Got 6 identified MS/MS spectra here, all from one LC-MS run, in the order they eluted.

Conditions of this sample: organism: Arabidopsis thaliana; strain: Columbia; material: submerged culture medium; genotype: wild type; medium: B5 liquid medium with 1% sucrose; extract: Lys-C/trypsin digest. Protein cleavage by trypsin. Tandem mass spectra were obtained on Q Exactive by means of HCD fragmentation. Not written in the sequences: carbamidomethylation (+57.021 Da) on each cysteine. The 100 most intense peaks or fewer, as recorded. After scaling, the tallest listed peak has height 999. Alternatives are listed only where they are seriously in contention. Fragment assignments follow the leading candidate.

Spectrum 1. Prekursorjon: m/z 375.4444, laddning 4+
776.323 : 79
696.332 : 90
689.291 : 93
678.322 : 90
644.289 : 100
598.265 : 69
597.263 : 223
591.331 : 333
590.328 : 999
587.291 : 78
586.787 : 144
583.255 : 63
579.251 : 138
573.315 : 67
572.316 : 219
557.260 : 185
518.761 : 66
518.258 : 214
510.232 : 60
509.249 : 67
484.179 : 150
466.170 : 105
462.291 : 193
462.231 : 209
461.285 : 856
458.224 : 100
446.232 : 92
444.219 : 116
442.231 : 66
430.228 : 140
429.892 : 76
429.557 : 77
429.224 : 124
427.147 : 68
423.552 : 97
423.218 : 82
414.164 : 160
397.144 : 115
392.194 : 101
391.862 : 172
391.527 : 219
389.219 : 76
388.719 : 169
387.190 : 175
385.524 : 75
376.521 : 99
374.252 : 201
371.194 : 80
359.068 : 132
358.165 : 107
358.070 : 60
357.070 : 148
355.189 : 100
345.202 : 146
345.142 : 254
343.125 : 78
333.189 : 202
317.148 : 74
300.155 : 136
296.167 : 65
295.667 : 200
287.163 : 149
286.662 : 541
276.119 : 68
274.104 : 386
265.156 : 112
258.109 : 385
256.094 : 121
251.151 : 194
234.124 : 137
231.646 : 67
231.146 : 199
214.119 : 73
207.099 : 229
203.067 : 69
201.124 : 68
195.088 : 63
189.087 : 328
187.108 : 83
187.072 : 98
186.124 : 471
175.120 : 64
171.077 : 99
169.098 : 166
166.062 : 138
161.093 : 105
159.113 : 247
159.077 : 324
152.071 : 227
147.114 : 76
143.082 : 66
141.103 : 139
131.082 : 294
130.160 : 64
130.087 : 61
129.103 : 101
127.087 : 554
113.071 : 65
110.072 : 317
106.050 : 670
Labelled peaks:
110.07: immonium H
129.10: y1-H2O+
130.09: y1-NH3+
147.11: y1+
186.12: a2+
214.12: b2+
231.15: y4++
231.65: y4++ M+1
286.66: y5-H2O++
287.16: y5-H2O++ M+1
295.67: y5++
296.17: y5++ M+1
345.20: y6++
371.19: precursor-NH3++++
387.19: internal VESA
388.72: y7++
389.22: y7++ M+1
391.53: y11+++
391.86: y11+++ M+1
392.19: y11+++ M+2
429.22: y12+++
429.56: y12+++ M+1
429.89: y12+++ M+2
444.22: internal ESAR
446.23: y8++
461.29: y4+
462.29: y4+ M+1
509.25: y10-H2O++
518.26: y10++
518.76: y10++ M+1
572.32: y5-H2O+
573.32: y5-H2O+ M+1
586.79: y11++
587.29: y11++ M+1
590.33: y5+
591.33: y5+ M+1
Call: NVIHGSDSVESARK
Probability: 0.99
Precursor mass error: -3.4 ppm | Matched intensity: 43% | Observed mass: 1497.748 Da

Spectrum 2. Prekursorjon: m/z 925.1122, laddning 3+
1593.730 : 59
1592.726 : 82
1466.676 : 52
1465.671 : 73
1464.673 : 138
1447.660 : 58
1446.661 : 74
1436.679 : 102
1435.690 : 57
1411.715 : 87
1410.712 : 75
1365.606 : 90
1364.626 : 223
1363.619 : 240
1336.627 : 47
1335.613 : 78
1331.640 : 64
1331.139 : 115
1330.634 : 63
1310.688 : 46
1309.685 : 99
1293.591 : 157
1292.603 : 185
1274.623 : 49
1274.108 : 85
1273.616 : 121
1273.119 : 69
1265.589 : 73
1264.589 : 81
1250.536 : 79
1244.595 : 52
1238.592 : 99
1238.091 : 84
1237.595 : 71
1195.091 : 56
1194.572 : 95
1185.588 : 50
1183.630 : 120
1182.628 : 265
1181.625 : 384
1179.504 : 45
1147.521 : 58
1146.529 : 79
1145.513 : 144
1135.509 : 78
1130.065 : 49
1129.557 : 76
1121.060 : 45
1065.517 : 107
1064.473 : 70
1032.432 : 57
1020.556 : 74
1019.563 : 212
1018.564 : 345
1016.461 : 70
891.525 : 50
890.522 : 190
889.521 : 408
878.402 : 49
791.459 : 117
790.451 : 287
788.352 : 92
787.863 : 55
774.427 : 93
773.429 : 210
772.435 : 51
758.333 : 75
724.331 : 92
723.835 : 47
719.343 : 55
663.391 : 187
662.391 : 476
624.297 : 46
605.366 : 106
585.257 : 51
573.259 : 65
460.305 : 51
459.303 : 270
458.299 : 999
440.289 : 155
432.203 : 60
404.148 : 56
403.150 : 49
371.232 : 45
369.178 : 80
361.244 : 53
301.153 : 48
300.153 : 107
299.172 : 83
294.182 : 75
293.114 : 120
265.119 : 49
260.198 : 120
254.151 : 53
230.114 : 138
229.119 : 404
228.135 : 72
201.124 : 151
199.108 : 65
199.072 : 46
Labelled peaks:
199.11: internal PT
201.12: a2+
228.14: internal VQ
229.12: b2+
230.11: internal TQ
260.20: y2+
265.12: internal YE-CO
293.11: internal YE
294.18: y5-H2O++
300.15: b3+
301.15: internal ATQ
361.24: y3+
369.18: b4-H2O+
403.15: internal DASE
440.29: y4-H2O+
458.30: y4+
459.30: y4+ M+1
460.31: y4+ M+2
573.26: b10++
605.37: y5+
662.39: y6+
663.39: y6+ M+1
723.84: b13-H2O++
724.33: b13-NH3++
772.44: y7-H2O+
773.43: y7-NH3+
774.43: y7-NH3+ M+1
787.86: b14-H2O++
788.35: b14-NH3++
790.45: y7+
791.46: y7+ M+1
878.40: b15++
889.52: y8+
890.52: y8+ M+1
891.53: y8+ M+2
1016.46: b9+
1018.56: y9+
1019.56: y9+ M+1
1129.56: y19++
1130.07: y19++ M+1
1145.51: b10+
1181.63: y10+
1182.63: y10+ M+1
1183.63: y10+ M+2
1237.60: y21++
1238.09: y21++ M+1
1238.59: y21++ M+2
1273.12: y22++
1273.62: y22++ M+1
1274.11: y22++ M+2
1309.69: y11+
1310.69: y11+ M+1
1330.63: y23++
1331.14: y23++ M+1
1331.64: y23++ M+2
1363.62: b12+
1364.63: b12+ M+1
1436.68: a13+
1446.66: b13-H2O+
1447.66: b13-H2O+ M+1
1464.67: b13+
1465.67: b13+ M+1
1466.68: b13+ M+2
1592.73: b14+
1593.73: b14+ M+1
Call: IDASEETNREFATQYEVQGFPTIK
Probability: 0.99
Precursor mass error: -3.4 ppm | Matched intensity: 79% | Observed mass: 2772.315 Da

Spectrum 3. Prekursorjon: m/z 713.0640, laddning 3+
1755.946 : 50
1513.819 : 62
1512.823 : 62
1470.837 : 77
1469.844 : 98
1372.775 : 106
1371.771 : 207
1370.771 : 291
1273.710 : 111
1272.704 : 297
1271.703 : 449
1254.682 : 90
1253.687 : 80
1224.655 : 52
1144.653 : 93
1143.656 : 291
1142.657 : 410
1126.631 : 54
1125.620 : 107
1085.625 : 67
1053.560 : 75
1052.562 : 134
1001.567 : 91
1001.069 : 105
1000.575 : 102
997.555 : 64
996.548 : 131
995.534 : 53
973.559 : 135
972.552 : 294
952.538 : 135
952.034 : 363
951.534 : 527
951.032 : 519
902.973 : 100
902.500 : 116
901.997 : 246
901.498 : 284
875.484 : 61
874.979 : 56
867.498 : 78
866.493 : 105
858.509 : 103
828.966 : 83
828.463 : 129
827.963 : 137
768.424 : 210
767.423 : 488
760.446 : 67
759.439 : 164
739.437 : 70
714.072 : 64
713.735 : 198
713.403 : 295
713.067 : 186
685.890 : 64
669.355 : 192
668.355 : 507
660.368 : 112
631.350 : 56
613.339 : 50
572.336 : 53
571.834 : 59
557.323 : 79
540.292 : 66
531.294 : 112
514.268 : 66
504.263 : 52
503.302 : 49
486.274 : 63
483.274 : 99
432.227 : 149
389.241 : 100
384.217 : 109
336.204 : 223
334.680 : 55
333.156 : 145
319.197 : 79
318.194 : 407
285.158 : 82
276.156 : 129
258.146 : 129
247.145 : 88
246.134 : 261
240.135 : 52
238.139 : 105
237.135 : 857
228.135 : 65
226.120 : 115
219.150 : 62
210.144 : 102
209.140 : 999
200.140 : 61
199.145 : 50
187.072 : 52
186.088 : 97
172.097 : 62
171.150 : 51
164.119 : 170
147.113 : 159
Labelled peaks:
147.11: y1+
171.15: internal VV-CO
186.09: internal GQ
187.07: internal EG
199.15: internal VV
200.14: internal QV-CO
209.14: a2+
210.14: a2+ M+1
219.15: internal VF-CO
228.14: internal QV
237.14: b2+
238.14: b2+ M+1
247.15: internal VF
258.15: y2-H2O+
276.16: y2+
285.16: internal GQV
318.19: b3-H2O+
319.20: b3-H2O+ M+1
333.16: internal FGQ
334.68: b6++
336.20: b3+
384.22: b7++
389.24: y3+
432.23: internal VFGQ
483.27: b4+
504.26: y4+
514.27: internal RDIE
540.29: b5+
571.83: y10++
572.34: y10++ M+1
660.37: y5+
668.36: b6+
669.36: b6+ M+1
685.89: y12++
713.07: precursor+++
713.40: precursor+++ M+1
713.74: precursor+++ M+2
714.07: precursor+++ M+3
759.44: y6+
760.45: y6+ M+1
767.42: b7+
768.42: b7+ M+1
827.96: y15++
828.46: y15++ M+1
828.97: y15++ M+2
858.51: y7+
866.49: b8+
867.50: b8+ M+1
874.98: b16++
875.48: b16++ M+1
901.50: y16++
902.00: y16++ M+1
902.50: y16++ M+2
951.03: y17++
951.53: y17++ M+1
952.03: y17++ M+2
952.54: y17++ M+3
972.55: y8+
973.56: y8+ M+1
995.53: b9+
1000.58: y18++
1001.07: y18++ M+1
1001.57: y18++ M+2
1052.56: b10+
1053.56: b10+ M+1
1142.66: y10+
1143.66: y10+ M+1
1144.65: y10+ M+2
1253.69: y11-H2O+
1254.68: y11-NH3+
1271.70: y11+
1272.70: y11+ M+1
1273.71: y11+ M+2
1370.77: y12+
1371.77: y12+ M+1
1372.78: y12+ M+2
1469.84: y13+
1470.84: y13+ M+1
Call: HVVFGQVVEGLNVVRDIEK
Probability: 0.99
Precursor mass error: +0.5 ppm | Matched intensity: 88% | Observed mass: 2136.170 Da

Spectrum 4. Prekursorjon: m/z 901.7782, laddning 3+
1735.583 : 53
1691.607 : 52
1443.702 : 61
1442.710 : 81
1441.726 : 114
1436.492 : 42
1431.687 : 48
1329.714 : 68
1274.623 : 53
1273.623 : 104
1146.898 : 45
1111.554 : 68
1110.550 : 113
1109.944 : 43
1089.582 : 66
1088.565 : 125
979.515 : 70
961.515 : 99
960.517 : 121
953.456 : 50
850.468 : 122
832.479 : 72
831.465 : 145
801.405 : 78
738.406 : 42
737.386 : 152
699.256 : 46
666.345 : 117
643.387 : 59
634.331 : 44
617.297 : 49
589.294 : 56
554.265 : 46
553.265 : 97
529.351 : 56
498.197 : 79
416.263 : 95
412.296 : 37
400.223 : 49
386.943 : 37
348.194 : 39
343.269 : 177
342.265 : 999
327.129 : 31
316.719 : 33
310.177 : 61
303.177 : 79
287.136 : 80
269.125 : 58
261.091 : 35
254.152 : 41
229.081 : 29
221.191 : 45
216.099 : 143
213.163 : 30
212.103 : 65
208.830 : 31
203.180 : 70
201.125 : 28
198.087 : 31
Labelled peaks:
198.09: b2-H2O+
216.10: b2+
269.13: b3-H2O+
287.14: b3+
310.18: y2+
348.19: internal LAY
400.22: b4+
553.27: y4+
554.27: y4+ M+1
617.30: b6-NH3+
634.33: b6+
666.35: y5+
737.39: y6+
801.41: b8-NH3+
850.47: y7+
979.52: y8+
1110.55: y9+
1111.55: y9+ M+1
1273.62: y10+
1274.62: y10+ M+1
1441.73: y12+
Call: NTALAYLASLEDPAYMELALNEYK
Probability: 0.99
Precursor mass error: -0.8 ppm | Matched intensity: 33% | Observed mass: 2702.313 Da

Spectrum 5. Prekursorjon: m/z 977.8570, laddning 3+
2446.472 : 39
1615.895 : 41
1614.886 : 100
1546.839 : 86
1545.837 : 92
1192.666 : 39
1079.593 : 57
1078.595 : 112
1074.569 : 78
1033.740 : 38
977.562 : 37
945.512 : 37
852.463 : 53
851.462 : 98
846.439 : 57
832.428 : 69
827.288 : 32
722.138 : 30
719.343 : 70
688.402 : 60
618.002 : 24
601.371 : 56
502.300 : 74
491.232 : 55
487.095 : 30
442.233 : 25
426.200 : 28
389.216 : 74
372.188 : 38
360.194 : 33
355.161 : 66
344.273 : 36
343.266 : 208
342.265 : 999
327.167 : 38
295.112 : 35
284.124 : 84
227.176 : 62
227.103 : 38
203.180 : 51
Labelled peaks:
227.18: b2+
284.12: internal PEG
355.16: internal APEG
360.19: internal PVY
372.19: y3-NH3+
389.22: y3+
426.20: internal QAPE
442.23: internal EIQA
491.23: internal PVYM
502.30: y4+
601.37: y5+
688.40: y6+
719.34: internal PVYMVE
846.44: b7+
851.46: y7+
852.46: y7+ M+1
945.51: b8+
1074.57: b9+
1078.60: y10+
1079.59: y10+ M+1
1545.84: y15+
1546.84: y15+ M+1
Call: LLEPVYMVEIQAPEGALGGIYSVLNQK
Probability: 0.90
Precursor mass error: +1.0 ppm | Matched intensity: 43% | Observed mass: 2930.549 Da

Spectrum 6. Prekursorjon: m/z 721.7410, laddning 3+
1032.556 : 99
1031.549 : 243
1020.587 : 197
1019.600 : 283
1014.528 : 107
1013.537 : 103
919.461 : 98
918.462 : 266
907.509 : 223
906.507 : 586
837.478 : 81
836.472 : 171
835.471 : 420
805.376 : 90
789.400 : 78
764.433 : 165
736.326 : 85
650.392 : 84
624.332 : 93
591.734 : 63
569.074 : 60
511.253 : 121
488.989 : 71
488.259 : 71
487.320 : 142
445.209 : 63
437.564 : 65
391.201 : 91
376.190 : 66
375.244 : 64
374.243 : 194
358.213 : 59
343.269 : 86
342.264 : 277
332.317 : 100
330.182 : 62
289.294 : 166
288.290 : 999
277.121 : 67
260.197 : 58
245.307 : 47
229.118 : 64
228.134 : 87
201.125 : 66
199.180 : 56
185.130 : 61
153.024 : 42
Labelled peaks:
185.13: internal LA
201.13: a2+
228.13: internal LN
229.12: b2+
260.20: y2+
277.12: internal FE
374.24: y3+
375.24: y3+ M+1
391.20: internal NYL
487.32: y4+
511.25: b5-H2O+
624.33: b6-H2O+
650.39: y5+
764.43: y6+
835.47: y7+
836.47: y7+ M+1
837.48: y7+ M+2
906.51: y8+
907.51: y8+ M+1
918.46: b8+
919.46: b8+ M+1
1013.54: b9-H2O+
1014.53: b9-NH3+
1019.60: y9+
1031.55: b9+
1032.56: b9+ M+1
Call: IDQATLFELILAANYLNIK
Probability: 0.99
Precursor mass error: +1.1 ppm | Matched intensity: 59% | Observed mass: 2162.201 Da